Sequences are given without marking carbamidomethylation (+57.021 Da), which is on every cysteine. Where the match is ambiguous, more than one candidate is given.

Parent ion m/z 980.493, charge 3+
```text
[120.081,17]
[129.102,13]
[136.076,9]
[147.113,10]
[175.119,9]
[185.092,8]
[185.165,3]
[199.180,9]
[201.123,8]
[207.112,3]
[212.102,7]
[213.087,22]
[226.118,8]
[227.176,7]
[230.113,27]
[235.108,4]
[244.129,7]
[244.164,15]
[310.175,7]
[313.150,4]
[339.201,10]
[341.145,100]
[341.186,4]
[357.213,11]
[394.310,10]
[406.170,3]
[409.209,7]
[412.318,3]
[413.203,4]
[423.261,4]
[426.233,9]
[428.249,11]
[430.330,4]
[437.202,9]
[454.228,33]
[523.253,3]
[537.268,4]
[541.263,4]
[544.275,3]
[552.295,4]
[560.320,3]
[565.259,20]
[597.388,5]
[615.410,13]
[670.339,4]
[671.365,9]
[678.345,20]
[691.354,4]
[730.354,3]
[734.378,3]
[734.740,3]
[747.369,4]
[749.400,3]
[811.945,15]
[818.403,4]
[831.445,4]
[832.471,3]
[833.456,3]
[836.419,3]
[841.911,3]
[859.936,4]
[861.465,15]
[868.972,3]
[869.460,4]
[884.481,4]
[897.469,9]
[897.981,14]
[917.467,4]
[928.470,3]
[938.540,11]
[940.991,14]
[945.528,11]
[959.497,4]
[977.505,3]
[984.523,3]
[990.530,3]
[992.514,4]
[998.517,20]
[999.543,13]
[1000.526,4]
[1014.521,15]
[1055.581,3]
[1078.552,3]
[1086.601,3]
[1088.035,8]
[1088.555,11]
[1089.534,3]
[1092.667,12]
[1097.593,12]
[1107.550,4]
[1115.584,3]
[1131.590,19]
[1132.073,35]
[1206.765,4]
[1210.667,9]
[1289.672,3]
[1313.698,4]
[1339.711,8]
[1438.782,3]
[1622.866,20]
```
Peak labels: 147.113: y_1 +K | 310.175: y_2 +Y | 423.261: y_3 +L | 560.320: y_4 +H | 691.354: y_5 +M | 861.465: y_7 +GI | 998.517: y_8 +H | 1097.593: y_9 +V | 1210.667: y_10 +I | 1339.711: y_11 +E | 1438.782: y_12 +V | 1622.866: y_14 +PS | 811.945: y_14^2+ | 868.972: y_15^2+ +N | 897.469: y_16^2+ +G | 940.991: y_17^2+ +S | 1014.521: y_18^2+ +F | 1088.035: y_19^2+ +F | 1131.590: y_20^2+ +S | 437.202: b_4 | 565.259: b_5 +Q | 678.345: b_6 +I | 129.102: y_1-H2O | 207.112: b_2-H2O | 747.369: b_7-H2O | 409.209: a_4 | 537.268: a_5 | 341.145: int. PDQ | 406.170: int. FSGN | 413.203: int. PSVE | 454.228: int. LPDQ | 541.263: int. PDQIS | 120.081: imm. F | 136.076: imm. Y
Best hit: [Gln->pyro-Glu]-QLPDQISFFSGNPSVEIVHGIMHLYK (confidence 99%)
Modifications: cyclisation to pyroglutamate on the N-terminus
Share of listed intensity explained: 50%
Protein match: BRCA1-associated protein (BRAP, Q7Z569)
Position in protein: 121-146

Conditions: Material from Homo sapiens was analysed. Peptides were produced with trypsin as the protease. Fragmentation | HCD.